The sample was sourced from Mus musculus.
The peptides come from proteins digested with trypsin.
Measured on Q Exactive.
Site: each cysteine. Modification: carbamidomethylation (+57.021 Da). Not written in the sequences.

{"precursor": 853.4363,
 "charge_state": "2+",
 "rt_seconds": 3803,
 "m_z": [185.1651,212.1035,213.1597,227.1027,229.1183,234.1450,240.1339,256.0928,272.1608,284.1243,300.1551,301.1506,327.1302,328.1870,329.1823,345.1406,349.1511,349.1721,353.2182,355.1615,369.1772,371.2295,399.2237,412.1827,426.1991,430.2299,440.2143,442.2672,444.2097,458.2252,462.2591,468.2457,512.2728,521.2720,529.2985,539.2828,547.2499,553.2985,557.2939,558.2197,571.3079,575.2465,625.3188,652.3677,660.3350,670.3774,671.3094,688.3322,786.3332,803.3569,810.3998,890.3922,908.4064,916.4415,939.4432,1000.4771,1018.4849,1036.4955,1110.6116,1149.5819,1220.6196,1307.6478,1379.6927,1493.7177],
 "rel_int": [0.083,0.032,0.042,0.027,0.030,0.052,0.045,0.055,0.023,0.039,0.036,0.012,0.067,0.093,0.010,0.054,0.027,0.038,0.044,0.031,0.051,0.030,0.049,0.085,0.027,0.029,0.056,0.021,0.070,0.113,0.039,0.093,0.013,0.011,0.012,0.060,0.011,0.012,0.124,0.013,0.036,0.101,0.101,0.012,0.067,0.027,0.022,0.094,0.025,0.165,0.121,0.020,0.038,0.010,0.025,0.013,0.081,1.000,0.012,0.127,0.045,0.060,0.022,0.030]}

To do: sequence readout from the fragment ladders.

Precursor neutral mass is 1704.858 Da (m/z 853.4363, charge state 2+).

y ions: C-terminus first, starting mass water plus a proton (19.018):
y2 234.1450: +215.1272 = perhaps K + S (order unknown)
y3 349.1721: +115.0271 = D
y4 462.2591: +113.0870 = L/I
y5 625.3188: +163.0597 = Y
y7 810.3998: +185.0810 = perhaps A + N, or G + Q (order unknown)
y8 939.4432: +129.0434 = E
y9 1036.4955: +97.0523 = P
y10 1149.5819: +113.0864 = L/I
y11 1220.6196: +71.0377 = A
y12 1307.6478: +87.0282 = S
y? 1493.7177: +186.0699 = perhaps W, or A + D, or E + G (order unknown)
Remainder from the last y ion to MH+: 212.15 = perhaps L/I + V (order unknown)

b ions read from the N-terminal end; the starting point is a proton (1.007):
b2 213.1597: +212.1524 = perhaps L/I + V (order unknown)
b3 328.1870: +115.0273 = a gap consistent with D
b4 399.2237: +71.0367 = A
b6 557.2939: +158.0702 = perhaps A + S, or G + T (order unknown)
b7 670.3774: +113.0835 = L/I

Sequence with mass gaps: [212.1524 Da][115.0273 Da]ASALPE[185.0810 Da]YLD[215.1272 Da]. L is written for L/I.

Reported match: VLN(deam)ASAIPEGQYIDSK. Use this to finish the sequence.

212.1524 Da is VL, whose residues add up to 212.152.
115.0273 Da is N(deam), whose residues add up to 115.027.
185.0810 Da is GQ, whose residues add up to 185.080.
215.1272 Da is SK, whose residues add up to 215.127.
Calculated mass 1704.857 Da; observed 1704.858 Da.

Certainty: 99%
Labelled peaks: [(234.1450, "y2"), (349.1721, "y3"), (462.2591, "y4"), (625.3188, "y5"), (810.3998, "y7"), (939.4432, "y8"), (1036.4955, "y9"), (1149.5819, "y10"), (1220.6196, "y11"), (1307.6478, "y12"), (1493.7177, "y14"), (213.1597, "b2"), (328.1870, "b3"), (399.2237, "b4"), (557.2939, "b6"), (670.3774, "b7"), (1018.4849, "y9-H2O"), (468.2457, "b5-H2O"), (539.2828, "b6-H2O"), (652.3677, "b7-H2O"), (185.1651, "a2"), (371.2295, "a4"), (529.2985, "a6"), (227.1027, "internal PE"), (229.1183, "internal LN(deam)"), (272.1608, "internal SAI"), (284.1243, "internal PEG"), (300.1551, "internal LN(deam)A"), (345.1406, "internal N(deam)ASA"), (349.1511, "internal GQY"), (412.1827, "internal PEGQ"), (575.2465, "internal PEGQY"), (688.3322, "internal PEGQYI")]